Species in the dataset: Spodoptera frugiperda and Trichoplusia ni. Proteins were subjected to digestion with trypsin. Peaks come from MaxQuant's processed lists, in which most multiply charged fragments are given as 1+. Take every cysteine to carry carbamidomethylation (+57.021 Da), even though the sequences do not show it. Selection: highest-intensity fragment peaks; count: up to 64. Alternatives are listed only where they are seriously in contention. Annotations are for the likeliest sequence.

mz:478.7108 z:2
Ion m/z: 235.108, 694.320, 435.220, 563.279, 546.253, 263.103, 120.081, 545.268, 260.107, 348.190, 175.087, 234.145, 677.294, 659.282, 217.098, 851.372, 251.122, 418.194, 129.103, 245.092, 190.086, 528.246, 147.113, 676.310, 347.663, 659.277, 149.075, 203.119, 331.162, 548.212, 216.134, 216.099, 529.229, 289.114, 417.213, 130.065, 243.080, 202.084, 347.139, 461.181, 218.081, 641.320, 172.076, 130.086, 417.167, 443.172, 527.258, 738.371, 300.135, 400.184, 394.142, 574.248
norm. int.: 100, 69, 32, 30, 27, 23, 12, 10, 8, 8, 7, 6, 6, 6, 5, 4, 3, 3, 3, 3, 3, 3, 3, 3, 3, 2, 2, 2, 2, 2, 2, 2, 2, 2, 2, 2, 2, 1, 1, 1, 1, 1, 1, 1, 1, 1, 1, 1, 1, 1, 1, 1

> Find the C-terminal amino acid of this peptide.
Lysine (K)

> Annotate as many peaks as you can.
y1 (147.113), y2 (234.145), y3 (348.190), y4 (435.220), y5 (563.279), y6 (694.320), y6^2 (347.663), b2 (263.103), b3 (394.142), y1-H2O (129.103), y1-NH3 (130.086), y2-H2O (216.134), y3-NH3 (331.162), y4-H2O (417.213), y4-NH3 (418.194), y5-H2O (545.268), y5-NH3 (546.253), y6-H2O (676.310), y6-NH3 (677.294), b2-H2O (245.092), a2 (235.108), internal SN (202.084), internal QS (216.099), internal MQ (260.107), internal SNS (289.114), internal MQS (347.139), internal MQSN (461.181), Imm-F (120.081)

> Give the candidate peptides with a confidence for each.
DFMQSNSK, 99%

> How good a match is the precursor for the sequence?
Computed m/z 478.7107, giving +0.1 ppm error.

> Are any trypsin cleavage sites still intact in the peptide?
No missed sites.